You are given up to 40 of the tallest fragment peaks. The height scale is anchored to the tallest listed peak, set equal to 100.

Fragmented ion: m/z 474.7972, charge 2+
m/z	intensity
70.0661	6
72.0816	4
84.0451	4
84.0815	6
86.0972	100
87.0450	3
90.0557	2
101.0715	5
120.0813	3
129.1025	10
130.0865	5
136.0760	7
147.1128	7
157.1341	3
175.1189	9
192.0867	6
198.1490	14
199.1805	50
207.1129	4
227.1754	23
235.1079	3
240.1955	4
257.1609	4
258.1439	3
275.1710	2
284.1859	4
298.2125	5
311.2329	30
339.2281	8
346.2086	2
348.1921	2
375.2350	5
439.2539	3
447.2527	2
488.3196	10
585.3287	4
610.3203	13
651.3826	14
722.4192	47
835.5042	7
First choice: LLAYLTVR, high, 99%
Theoretical neutral mass: 947.5804 Da
Share of listed intensity explained: 66%
Backbone bonds with an ion: 6 of 7
Source protein: Uncharacterized protein (MXAN_0572, Q1DET2)
Observed mass: 947.580 Da
Peak labels: 175.1189 y1; 375.2350 y3; 488.3196 y4; 651.3826 y5; 722.4192 y6; 835.5042 y7; 227.1754 b2; 298.2125 b3; 257.1609 y2-NH3; 199.1805 a2; 207.1129 internal-AY-CO; 235.1079 internal-AY; 348.1921 internal-LAY; 72.0816 imm. V; 86.0972 imm. L/I; 136.0760 imm. Y

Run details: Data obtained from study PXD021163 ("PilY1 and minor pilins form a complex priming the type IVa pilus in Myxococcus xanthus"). Species of origin: Myxococcus xanthus DK 1622. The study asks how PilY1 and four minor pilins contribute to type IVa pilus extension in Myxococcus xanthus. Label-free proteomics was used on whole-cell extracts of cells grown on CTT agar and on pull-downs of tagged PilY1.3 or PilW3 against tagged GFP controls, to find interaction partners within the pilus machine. Conditions of this sample: strain: DK1622 derivative. Enzymatic digestion was performed using trypsin. Acquired on Q Exactive.